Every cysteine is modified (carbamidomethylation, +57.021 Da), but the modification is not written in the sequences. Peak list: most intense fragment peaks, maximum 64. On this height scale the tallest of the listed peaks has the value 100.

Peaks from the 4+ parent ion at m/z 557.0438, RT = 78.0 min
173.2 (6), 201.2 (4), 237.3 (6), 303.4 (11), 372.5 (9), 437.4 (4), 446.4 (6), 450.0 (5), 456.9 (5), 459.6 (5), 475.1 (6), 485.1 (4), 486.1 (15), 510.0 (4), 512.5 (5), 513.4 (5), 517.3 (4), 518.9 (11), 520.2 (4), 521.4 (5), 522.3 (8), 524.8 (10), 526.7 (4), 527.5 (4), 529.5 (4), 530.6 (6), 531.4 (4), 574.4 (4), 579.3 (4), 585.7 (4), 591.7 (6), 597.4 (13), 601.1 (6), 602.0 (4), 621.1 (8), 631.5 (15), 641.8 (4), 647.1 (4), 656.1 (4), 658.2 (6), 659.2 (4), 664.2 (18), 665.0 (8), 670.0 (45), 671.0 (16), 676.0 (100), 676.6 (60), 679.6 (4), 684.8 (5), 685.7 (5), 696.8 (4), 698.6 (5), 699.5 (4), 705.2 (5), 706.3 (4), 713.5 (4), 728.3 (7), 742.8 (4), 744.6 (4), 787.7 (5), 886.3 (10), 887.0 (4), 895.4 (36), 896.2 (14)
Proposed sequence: LQRGGSAPEGAAYAAPPRGSSPK
Assignment confidence: 0.45
Lower-ranked matches: another sequence or form, probability 0.55
Explained peaks: 475.1 [y5] | 601.1 [y12(2+)] | 665.0 [y14(2+) or b14(2+)] | 670.0 [b7] | 671.0 [b7 iso1] | 728.3 [y7] | 886.3 [y19(2+)] | 895.4 [b19-H2O(2+)]

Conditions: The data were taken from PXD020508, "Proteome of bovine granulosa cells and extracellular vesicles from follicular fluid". The origin of the sample is Bos taurus. Recorded for this sample: material: granulosa cells; setting: small antral follicles 3-6 mm; extract: SDS-PAGE 10 bands, in-gel trypsin digest. Protease: trypsin. Acquired on LTQ Orbitrap Velos. Fragments were measured at unit resolution, so match them within 0.5 m/z.